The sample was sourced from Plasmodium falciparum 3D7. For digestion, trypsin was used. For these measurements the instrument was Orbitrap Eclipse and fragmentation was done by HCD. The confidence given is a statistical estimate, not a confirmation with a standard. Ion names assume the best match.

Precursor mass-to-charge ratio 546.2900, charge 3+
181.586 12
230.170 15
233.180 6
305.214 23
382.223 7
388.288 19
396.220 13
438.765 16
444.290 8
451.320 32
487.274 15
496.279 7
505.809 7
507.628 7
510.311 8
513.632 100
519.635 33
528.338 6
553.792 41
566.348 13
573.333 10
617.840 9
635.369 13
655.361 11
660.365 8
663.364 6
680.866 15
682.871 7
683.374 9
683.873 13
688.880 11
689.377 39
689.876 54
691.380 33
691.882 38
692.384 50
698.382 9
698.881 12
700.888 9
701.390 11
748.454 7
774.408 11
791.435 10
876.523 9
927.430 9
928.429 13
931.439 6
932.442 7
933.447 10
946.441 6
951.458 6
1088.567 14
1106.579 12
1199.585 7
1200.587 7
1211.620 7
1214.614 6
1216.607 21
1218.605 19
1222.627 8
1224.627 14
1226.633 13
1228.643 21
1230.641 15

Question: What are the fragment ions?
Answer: whole tag at 305.21; b4++ at 396.22; y1 at 451.32; b6-H3PO4++ at 487.27; parent-H3PO4+++ at 513.63; y2 at 566.35; b2-NH3 at 573.33; y3-H3PO4 at 635.37; b3-NH3 at 660.37; y4-H3PO4 at 748.45; b4-NH3 at 774.41; b4 at 791.44; b7-H3PO4 at 1088.57

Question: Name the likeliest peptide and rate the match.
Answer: [TMTpro]-RESNLS[Phospho]DK[TMTpro]
Certainty: almost certain, 99%